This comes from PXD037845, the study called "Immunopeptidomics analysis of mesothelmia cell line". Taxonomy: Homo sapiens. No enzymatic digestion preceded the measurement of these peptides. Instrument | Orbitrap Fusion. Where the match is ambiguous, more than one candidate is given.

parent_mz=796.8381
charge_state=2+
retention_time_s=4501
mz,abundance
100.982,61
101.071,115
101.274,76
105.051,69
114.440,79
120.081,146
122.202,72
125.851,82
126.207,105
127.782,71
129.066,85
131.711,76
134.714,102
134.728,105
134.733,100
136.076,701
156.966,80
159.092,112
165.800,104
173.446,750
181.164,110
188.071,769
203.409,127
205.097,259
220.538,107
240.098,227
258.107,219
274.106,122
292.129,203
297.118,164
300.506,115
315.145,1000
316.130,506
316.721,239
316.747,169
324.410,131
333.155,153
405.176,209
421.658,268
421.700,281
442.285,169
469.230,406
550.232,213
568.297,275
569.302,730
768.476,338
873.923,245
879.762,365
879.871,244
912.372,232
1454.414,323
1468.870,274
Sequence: QEFYQDTYGQQW (high)
PTMs: none | Molecular formula: C73H93N17O24 | Calculated monoisotopic mass: 1591.6579 Da | Error: +2.3 ppm | Share of listed intensity explained: 33% | Bonds covered: 5 of 11 | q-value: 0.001 | Source protein: Heterogeneous nuclear ribonucleoprotein R (HNRNPR, O43390) | Location: 621-632 | Taxon: Homo sapiens
What each peak is: 101.071 (a1); 120.081 (imm(F)); 136.076 (imm(Y)); 159.092 (imm(W)); 205.097 (y1); 240.098 (b2-H2O); 258.107 (b2); 315.145 (y2-H2O); 316.130 (y2-NH3); 333.155 (y2); 405.176 (b3); 550.232 (b4-H2O); 912.372 (b7)